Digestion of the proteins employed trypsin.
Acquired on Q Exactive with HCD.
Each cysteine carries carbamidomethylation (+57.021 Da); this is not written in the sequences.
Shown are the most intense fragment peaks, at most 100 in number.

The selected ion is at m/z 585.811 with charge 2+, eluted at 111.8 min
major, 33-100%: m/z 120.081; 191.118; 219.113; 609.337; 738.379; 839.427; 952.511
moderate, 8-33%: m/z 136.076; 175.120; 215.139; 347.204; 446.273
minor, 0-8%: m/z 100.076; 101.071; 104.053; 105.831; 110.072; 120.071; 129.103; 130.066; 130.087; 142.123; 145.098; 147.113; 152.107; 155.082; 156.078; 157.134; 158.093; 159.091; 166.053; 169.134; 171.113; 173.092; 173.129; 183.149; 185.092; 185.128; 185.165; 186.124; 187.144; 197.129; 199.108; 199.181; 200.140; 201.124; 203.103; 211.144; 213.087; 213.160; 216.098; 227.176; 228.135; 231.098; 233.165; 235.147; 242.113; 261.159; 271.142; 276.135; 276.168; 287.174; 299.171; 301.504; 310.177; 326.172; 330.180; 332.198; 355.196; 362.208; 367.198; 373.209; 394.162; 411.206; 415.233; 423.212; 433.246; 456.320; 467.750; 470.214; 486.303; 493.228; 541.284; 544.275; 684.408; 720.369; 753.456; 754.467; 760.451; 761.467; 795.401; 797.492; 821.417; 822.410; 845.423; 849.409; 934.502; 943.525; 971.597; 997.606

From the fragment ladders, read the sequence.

Charge 2+ and m/z 585.811 put the neutral mass of the precursor at 1169.607 Da.

From a start of water plus a proton (19.018), the y ions read from the C-terminal end:
y1 175.120: +156.102 = R
y2 276.168: +101.048 = T
y3 347.204: +71.036 = A
y4 446.273: +99.069 = V
y5 609.337: +163.064 = Y
y6 738.379: +129.042 = E
y7 839.427: +101.048 = T
y8 952.511: +113.084 = L/I
Last y ion to whole peptide (MH+): 218.10 = a gap that may be A + F (this step gives no order)

Beginning at a proton (1.007), read the b ions from the N-terminus:
b2 219.113: +218.106 = a gap that may be A + F (this step gives no order)
b3 332.198: +113.085 = L/I
b4 433.246: +101.048 = T

Putting the steps together: [218.106 Da]LTEYVATR. This is not a full sequence. L = Leu or Ile.

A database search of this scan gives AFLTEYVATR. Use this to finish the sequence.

- AF: calculated 218.106, observed 218.106
The peptide's calculated mass is 1169.608 Da.

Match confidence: 0.99
Peaks accounted for:
y7 839.427
a2 191.118
imm. F 120.081
b2 219.113
y6 738.379
y8 952.511
y5 609.337
y4 446.273
y3 347.204
y1 175.120
imm. Y 136.076
LT internal 215.139
FL-CO internal 233.165
b3 332.198
LT-CO internal 187.144
y8-H2O 934.502
VA internal 171.113
TE internal 231.098
LT-H2O internal 197.129
y2 276.168
FL internal 261.159
y9-H2O 2+ 541.284
AT internal 173.092
y8-H2O 2+ 467.750
y6-H2O 720.369
TEY internal 394.162
TE-CO internal 203.103
b4 433.246
b4-H2O 415.233
y3-NH3 330.180
y7-H2O 821.417
b5-H2O 544.275
TEYV internal 493.228
AT-CO internal 145.098
AT-H2O internal 155.082
TE-H2O internal 213.087
FLT internal 362.208
y1-NH3 158.093